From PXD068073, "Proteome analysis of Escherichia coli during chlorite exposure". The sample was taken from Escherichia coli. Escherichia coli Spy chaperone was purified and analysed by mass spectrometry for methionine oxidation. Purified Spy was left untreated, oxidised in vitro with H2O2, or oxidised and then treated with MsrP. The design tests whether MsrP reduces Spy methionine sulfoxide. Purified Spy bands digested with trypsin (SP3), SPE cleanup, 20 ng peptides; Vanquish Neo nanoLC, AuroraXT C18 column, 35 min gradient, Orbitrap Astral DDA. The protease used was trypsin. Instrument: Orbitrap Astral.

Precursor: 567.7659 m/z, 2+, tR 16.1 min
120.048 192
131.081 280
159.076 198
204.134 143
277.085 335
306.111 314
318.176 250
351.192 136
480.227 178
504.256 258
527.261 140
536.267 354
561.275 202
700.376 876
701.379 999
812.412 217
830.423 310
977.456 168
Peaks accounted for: 204.134: y2 +GK; 318.176: y3 +N; 504.256: y4 +W; 700.376: y6 +PV; 159.076: b2 +SA; 306.111: b3 +M[+15.9949]; 131.081: a2; 277.085: int M[+15.9949]E
Candidate: SAM[+15.9949]EPVWNGK
Confidence: high, 99%
Mods: oxidation on M3
Calculated mass: 1133.5175 Da
Precursor error: -0.3 ppm
Explained intensity: 48%
Bonds covered: 6 of 9
Species: Escherichia coli
Neutral mass: 1133.517 Da
Residues the ladder does not order: S1-A2, P5-V6, G9-K10